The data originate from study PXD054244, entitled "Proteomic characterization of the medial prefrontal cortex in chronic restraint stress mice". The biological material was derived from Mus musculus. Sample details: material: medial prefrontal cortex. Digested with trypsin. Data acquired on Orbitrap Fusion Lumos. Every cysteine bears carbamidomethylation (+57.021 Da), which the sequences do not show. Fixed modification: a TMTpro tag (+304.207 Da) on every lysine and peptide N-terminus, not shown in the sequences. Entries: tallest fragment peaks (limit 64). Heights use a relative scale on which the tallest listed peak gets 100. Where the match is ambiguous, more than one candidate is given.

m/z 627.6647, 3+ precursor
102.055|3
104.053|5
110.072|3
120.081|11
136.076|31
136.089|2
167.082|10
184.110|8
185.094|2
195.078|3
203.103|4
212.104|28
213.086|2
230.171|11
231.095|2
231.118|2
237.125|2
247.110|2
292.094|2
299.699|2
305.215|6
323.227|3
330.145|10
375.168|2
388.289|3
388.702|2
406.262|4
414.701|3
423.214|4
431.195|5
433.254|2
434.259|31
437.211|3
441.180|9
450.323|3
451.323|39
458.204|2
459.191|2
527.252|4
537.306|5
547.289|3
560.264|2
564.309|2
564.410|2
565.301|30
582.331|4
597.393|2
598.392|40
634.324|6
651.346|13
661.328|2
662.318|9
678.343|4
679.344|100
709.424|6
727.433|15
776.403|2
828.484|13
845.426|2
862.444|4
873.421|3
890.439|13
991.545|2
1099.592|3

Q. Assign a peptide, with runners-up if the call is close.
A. EMNPNYTEFK
Estimated probability: 0.99

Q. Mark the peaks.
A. 102.055 immonium E, 104.053 immonium M, 120.081 immonium F, 136.076 immonium Y, 184.110 int. NP-CO, 212.104 int. NP, 299.699 y2++, 305.215 cleaved tag, 375.168 int. PNY, 406.262 a1, 434.259 b1, 451.323 y1, 537.306 a2, 547.289 b2-H2O, 565.301 b2, 598.392 y2, 651.346 a3, 661.328 b3-H2O, 662.318 b3-NH3, 679.344 b3, 709.424 y3-H2O, 727.433 y3, 776.403 b4, 828.484 y4, 862.444 a5, 873.421 b5-NH3, 890.439 b5, 991.545 y5

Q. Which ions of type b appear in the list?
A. b1, b2, b3, b4 and b5.

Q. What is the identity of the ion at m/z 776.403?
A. Identity of m/z 776.403: b4 - the first 4 residues (EMNP), charge 1+.

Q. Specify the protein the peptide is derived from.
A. Glycogen synthase kinase-3 alpha (Gsk3a, Q2NL51), residues 346 to 355 (shared; other genes: 1).

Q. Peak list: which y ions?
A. y1, y2, y3, y4 and y5.